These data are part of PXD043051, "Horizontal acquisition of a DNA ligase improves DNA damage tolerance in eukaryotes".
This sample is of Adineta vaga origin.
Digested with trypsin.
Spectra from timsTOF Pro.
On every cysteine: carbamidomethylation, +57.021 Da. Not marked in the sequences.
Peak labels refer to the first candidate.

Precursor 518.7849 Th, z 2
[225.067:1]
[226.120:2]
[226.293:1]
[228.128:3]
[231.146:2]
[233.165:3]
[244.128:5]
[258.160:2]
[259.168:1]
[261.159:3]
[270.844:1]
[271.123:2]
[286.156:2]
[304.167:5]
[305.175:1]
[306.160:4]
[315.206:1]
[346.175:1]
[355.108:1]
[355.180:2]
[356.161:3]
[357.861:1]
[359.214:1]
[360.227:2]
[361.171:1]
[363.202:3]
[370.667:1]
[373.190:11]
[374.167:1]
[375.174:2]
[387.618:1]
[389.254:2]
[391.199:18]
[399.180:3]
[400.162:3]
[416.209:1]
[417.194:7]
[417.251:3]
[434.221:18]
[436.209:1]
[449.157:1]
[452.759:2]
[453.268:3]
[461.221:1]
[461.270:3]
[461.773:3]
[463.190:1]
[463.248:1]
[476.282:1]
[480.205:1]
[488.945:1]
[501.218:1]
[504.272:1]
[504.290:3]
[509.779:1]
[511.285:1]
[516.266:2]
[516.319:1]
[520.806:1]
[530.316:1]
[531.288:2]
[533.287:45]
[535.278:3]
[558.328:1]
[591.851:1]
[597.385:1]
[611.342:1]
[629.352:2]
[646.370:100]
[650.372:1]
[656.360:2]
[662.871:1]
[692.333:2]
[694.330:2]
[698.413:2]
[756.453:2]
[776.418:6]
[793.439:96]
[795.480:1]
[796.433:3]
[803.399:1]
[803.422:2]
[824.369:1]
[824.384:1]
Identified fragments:
306.160: y2
434.221: y3
533.287: y4
646.370: y5
793.439: y6
461.270: y7^2+
244.128: b2
391.199: b3
504.290: b4
416.209: y3-H2O
417.194: y3-NH3
516.266: y4-NH3
629.352: y5-NH3
776.418: y6-NH3
452.759: y7-NH3^2+
226.120: b2-H2O
373.190: b3-H2O
374.167: b3-NH3
363.202: a3
509.779: p-H2O^2+
233.165: int. FL-CO
261.159: int. FL
360.227: int. FLV
389.254: int. KFL
461.773: y7^2+ isotope
Assignment: DKFLVQMR
Confidence in the match: confident
Molecular formula: C46H77N13O12S
Bonds covered: 6 of 7
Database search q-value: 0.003
Order not fixed by the main ion series: M7-R8